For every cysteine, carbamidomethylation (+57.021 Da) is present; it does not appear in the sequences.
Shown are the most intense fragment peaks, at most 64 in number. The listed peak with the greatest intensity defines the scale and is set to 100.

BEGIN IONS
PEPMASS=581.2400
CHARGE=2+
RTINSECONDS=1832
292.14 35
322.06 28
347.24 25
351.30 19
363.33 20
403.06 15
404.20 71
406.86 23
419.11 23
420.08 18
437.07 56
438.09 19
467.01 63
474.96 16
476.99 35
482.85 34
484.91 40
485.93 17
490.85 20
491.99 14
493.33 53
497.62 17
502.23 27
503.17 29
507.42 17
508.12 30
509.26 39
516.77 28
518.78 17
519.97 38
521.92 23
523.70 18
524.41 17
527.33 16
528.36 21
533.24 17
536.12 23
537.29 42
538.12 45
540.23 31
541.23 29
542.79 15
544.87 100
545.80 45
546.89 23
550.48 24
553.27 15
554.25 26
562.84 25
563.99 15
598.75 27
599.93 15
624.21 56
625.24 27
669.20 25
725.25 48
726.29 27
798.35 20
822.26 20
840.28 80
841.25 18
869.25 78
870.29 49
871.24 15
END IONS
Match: TGYDTGYGGDR
Probability: 0.99
Other candidates: nothing close
Modifications: none; Theoretical neutral mass: 1160.4734 Da; Share of listed intensity explained: 30%; Bond coverage: 6 of 10; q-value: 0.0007; Protein match: Outer membrane efflux protein (PP_0805, Q88PP3); Location: 115-125; Precursor neutral mass: 1160.465 Da
What each peak is:
b3: 322.06
y3: 347.24
y7²⁺: 363.33
y4: 404.20
b4-H2O: 419.11
b4: 437.07
b4+i: 438.09
y9²⁺: 502.23
b5: 538.12
y6: 624.21
y6+i: 625.24
y7: 725.25
y7+i: 726.29
y8-H2O: 822.26
y8: 840.28
y8+i: 841.25

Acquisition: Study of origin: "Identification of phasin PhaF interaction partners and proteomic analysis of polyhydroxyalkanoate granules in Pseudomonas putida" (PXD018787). Sample: Pseudomonas putida KT2440. Sample conditions: strain: KT2440; material: PHA granules; medium: M63 nitrogen-limited minimal medium with 15 mM sodium octanoate; time: 24 hours; extract: glycerol gradient granule isolation. The peptides result from digestion with trypsin. Fragment spectra were generated by CID and measured on LTQ Orbitrap Velos. Low-resolution MS/MS; allow 0.5 m/z on fragment masses.